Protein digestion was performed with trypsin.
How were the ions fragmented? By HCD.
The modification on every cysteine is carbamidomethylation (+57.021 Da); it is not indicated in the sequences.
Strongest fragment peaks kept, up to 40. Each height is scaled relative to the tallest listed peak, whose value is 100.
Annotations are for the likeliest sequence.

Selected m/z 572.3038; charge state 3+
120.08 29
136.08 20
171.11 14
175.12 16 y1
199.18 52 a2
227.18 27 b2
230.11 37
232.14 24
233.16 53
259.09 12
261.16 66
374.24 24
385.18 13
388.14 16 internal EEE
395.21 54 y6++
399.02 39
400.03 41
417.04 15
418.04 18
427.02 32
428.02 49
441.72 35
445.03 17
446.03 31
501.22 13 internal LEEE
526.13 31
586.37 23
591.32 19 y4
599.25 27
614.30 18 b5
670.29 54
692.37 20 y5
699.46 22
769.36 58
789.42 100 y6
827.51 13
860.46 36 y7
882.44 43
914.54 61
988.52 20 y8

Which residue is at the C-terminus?
Residue: arginine (R).

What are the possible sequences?
LLEEEIQAPTSSK[GG]R
Certainty: secure, 99%
Probably co-isolated: FLIVAHDDGR (2+, m/z 571.80): y2 232.14, b2 261.16, b3 374.24, y5 599.25, y6 670.29, y7 769.36, y8 882.44